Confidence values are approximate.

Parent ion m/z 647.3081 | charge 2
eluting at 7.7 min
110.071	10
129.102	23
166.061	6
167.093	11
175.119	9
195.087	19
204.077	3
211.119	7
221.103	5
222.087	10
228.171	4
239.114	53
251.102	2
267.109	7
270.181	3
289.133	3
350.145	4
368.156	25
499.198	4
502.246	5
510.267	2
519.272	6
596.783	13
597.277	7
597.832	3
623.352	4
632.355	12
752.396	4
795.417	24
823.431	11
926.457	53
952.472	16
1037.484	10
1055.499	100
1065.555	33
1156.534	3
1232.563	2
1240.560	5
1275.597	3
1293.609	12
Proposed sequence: THEMYLNVMR (confidence 0.99)
Modifications: none | Molecular formula: C55H88N16O16S2 | Theoretical neutral mass: 1292.6006 Da | Precursor error: +0.8 ppm | Explained intensity: 67% | Cleavages seen: 7 of 9 | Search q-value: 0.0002
Assigned peaks: 1055.499: y8, 239.114: b2, 926.457: y7, 368.156: b3, 795.417: y6, 596.783: y9^2+, 632.355: y5, 1293.609: p, 110.071: immonium H, 1037.484: y8-H2O, 175.119: y1, 211.119: a2, 267.109: internal-HE, 519.272: y4, 502.246: y4-NH3, 221.103: b2-H2O, 350.145: b3-H2O, 499.198: b4, 289.133: y2-NH3

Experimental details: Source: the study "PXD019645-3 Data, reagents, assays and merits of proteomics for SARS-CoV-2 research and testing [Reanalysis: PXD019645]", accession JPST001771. The sample: material: cells. The proteins were cleaved with trypsin. Acquired on Orbitrap Fusion Lumos.